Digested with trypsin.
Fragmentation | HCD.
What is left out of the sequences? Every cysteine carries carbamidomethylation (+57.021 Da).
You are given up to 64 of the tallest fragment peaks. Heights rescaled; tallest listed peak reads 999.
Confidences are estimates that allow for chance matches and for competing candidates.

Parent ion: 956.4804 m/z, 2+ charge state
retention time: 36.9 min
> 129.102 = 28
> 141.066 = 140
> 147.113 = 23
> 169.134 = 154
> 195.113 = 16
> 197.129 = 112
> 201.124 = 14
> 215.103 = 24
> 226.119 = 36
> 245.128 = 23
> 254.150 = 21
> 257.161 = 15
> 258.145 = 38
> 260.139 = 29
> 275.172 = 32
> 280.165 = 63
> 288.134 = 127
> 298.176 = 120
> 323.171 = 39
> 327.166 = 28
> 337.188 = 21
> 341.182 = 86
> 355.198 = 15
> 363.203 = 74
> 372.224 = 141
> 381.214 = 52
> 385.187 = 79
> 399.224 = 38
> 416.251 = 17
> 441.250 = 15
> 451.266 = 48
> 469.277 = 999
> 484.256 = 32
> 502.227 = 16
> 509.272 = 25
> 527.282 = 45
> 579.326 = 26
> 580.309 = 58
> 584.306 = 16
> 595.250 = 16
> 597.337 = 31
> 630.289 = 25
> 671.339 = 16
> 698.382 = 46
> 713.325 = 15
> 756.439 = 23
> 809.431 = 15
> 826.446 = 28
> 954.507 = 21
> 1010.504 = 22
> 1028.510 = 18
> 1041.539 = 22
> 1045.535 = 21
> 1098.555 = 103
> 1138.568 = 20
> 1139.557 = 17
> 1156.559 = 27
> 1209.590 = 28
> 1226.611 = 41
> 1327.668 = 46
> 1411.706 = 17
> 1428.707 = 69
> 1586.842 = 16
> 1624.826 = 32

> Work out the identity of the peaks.
y4+ (469.28), internal PV-CO (169.13), y3+ (372.22), b1+ (141.07), b2+ (288.13), internal PVT (298.18), internal PV (197.13), y10+ (1098.56), b3+ (385.19), y13+ (1428.71), internal PVT-H2O (280.17), y5-NH3+ (580.31), y4-H2O+ (451.27), y6+ (698.38), y12+ (1327.67), internal PVTTQ (527.28), y11+ (1226.61), internal QPP (323.17), y2-NH3+ (258.15), internal PVTT (399.22), internal QP (226.12), y15+ (1624.83), y2+ (275.17), b4+ (484.26), y5+ (597.34), a2+ (260.14), y1-H2O+ (129.10), internal TQP (327.17), y7+ (826.45), y11-NH3+ (1209.59), y1+ (147.11), internal FP (245.13), y9+ (1041.54), y8+ (954.51), internal PVTTQG (584.31), internal PP (195.11), y3-NH3+ (355.20), y2-H2O+ (257.16), internal VT (201.12)

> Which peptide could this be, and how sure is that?
[Carbamyl]-PFPVTTQGSQQTQPPQK
Posterior probability: 0.99
Alternatives: n/a

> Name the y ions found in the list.
y1, y2, y3, y4, y5, y6, y7, y8, y9, y10, y11, y12, y13 and y15.

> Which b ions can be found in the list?
b1, b2, b3 and b4.

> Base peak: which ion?
m/z 469.277 is due to y4+, that is, the last 4 residues (PPQK), charge 1+.